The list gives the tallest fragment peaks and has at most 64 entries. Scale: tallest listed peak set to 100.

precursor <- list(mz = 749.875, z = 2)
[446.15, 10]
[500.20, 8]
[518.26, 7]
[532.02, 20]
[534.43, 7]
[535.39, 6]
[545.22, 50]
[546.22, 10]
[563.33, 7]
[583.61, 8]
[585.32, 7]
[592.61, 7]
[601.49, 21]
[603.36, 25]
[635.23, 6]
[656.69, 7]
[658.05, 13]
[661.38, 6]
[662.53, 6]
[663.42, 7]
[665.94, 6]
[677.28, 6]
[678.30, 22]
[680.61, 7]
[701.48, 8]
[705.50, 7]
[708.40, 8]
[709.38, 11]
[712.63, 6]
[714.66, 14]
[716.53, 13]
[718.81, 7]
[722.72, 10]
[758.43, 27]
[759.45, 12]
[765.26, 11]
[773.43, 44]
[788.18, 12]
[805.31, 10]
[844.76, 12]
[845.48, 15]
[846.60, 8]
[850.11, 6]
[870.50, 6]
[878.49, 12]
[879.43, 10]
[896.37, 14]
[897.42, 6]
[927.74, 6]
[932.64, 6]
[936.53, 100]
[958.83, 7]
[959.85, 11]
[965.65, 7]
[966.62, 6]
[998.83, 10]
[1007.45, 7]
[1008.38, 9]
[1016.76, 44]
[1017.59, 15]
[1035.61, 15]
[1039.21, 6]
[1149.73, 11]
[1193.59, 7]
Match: EGYNVYGIES(fo)VKI, probability 0.80
Precursor neutral mass: 1497.735 Da
Ion assignments: b4-18 at 446.15; b5-18 at 545.22; b5 at 563.33; y5-18 at 585.32; y5 at 603.36; b6-18 at 708.40; b6-17 at 709.38; y6 at 716.53; b7-18 at 765.26; y7 at 773.43; b8-18 at 878.49; b8 at 896.37; b8 isotope at 897.42; y8 at 936.53; b9-18 at 1007.45; b9-17 at 1008.38; y9 at 1035.61; y10 at 1149.73

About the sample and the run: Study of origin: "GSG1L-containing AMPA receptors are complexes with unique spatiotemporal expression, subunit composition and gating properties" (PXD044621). Sample species: Rattus norvegicus. Affinity purification from solubilized rat brain membranes; SDS-PAGE, silver stain, lanes cut in two, in-gel trypsin digestion; nano-LC C18 reversed phase, Orbitrap Elite, positive ESI, CID top-10 data-dependent acquisition. Recorded for this sample: material: brain membranes; extract: affinity purified protein complexes, in-gel tryptic digest. Digest: trypsin. Measurements were performed with LTQ Orbitrap Elite as the instrument. Low-resolution MS/MS; allow 0.5 m/z on fragment masses.